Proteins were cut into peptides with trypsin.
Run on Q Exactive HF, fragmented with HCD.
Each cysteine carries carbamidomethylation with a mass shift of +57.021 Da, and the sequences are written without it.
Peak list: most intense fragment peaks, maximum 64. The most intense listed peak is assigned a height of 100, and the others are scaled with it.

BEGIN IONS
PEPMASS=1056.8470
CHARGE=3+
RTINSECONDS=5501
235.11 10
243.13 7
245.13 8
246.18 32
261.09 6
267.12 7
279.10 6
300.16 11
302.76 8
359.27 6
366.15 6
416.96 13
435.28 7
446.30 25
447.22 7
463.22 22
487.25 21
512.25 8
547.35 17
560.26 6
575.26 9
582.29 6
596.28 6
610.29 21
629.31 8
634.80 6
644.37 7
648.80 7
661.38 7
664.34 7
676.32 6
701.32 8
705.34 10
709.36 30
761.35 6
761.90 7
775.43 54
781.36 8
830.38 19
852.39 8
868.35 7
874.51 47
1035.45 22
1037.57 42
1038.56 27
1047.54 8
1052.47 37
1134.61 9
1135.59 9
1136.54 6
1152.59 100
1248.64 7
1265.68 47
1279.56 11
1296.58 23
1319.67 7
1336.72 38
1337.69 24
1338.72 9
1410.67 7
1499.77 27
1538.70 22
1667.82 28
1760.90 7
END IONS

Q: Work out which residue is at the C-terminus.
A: Lysine, written K.

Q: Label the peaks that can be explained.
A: 246.18: y2 +VK, 359.27: y3 +I, 446.30: y4 +S, 547.35: y5 +T, 661.38: y6 +N, 775.43: y7 +N, 874.51: y8 +V, 1037.57: y9 +Y, 1152.59: y10 +D, 1265.68: y11 +I, 1336.72: y12 +A, 1499.77: y13 +Y, 463.22: b4, 610.29: b5 +F, 709.36: b6 +V, 1052.47: b9 +DNN, 1296.58: b11 +PF, 1538.70: b13 +IE, 644.37: y6-NH3, 1248.64: y11-NH3, 1319.67: y12-NH3, 1035.45: b9-NH3, 1279.56: b11-NH3, 582.29: a5, 235.11: YA internal, 243.13: IE internal, 245.13: PF internal, 261.09: EM internal, 279.10: YD internal, 300.16: AID internal, 366.15: MYA internal, 487.25: PFIE internal, 781.36: PFIEMY internal

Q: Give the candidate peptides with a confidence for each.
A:
1. ALYDFVDNNPFIEMYAIDYVNNTSIVK [99%]

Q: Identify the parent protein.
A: GM14349p (anon-WO0153538.36, Q9VAC1), residues 315 to 341.

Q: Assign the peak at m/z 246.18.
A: mz=246.18; ion=y2; description=the last 2 residues (VK), charge 1+